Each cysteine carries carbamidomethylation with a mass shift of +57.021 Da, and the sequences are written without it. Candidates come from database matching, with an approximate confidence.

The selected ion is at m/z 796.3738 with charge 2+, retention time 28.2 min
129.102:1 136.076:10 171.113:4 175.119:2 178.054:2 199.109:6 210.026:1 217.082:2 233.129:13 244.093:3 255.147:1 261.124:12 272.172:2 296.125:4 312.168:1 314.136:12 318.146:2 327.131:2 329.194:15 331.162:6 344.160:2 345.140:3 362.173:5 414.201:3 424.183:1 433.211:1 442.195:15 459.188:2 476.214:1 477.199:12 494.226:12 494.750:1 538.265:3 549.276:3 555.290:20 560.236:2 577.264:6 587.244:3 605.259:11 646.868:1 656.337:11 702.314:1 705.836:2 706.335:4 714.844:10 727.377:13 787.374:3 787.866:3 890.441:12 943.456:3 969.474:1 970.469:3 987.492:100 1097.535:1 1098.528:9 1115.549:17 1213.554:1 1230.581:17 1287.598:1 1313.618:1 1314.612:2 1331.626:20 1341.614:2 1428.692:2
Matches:
1. YPTDQPYATPEGPR (prob. 99%)
Chemical formula: C71H102N18O24
Monoisotopic mass: 1590.7314 Da
Precursor mass error: +1.0 ppm
Intensity explained: 91%
Cleavages seen: 12 of 13
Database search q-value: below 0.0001
Observed mass: 1590.733 Da
Stretches of unproven order: P10-E11
What each peak is: Imm-Y (136.08), PT-CO internal (171.11), y1 (175.12), PT internal (199.11), TD internal (217.08), a2 (233.13), DQ internal (244.09), y2-NH3 (255.15), b2 (261.12), y2 (272.17), PTD-H2O internal (296.13), y3-NH3 (312.17), PTD internal (314.14), TDQ-H2O internal (327.13), y3 (329.19), b3-H2O (344.16), TDQ internal (345.14), b3 (362.17), PYAT internal (433.21), PTDQ internal (442.20), b4-H2O (459.19), b4 (477.20), y5-NH3 (538.27), y10-H2O^2 (549.28), y5 (555.29), a5 (577.26), b5-H2O (587.24), b5 (605.26), y6 (656.34), b6 (702.31), y13-H2O^2 (705.84), y13-NH3^2 (706.34), y13^2 (714.84), y7 (727.38), prec-H2O^2 (787.37), prec-NH3^2 (787.87), y8 (890.44), y9-H2O (969.47), y9-NH3 (970.47), y9 (987.49), y10-H2O (1097.54), y10-NH3 (1098.53), y10 (1115.55), y11-NH3 (1213.55), y11 (1230.58), y12-H2O (1313.62), y12-NH3 (1314.61), y12 (1331.63), y13 (1428.69)

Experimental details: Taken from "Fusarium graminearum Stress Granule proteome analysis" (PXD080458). Sample from Fusarium graminearum. Sample conditions: extract: stress granule-enriched fraction. Protease for the digest: trypsin. MS/MS acquired on Q Exactive.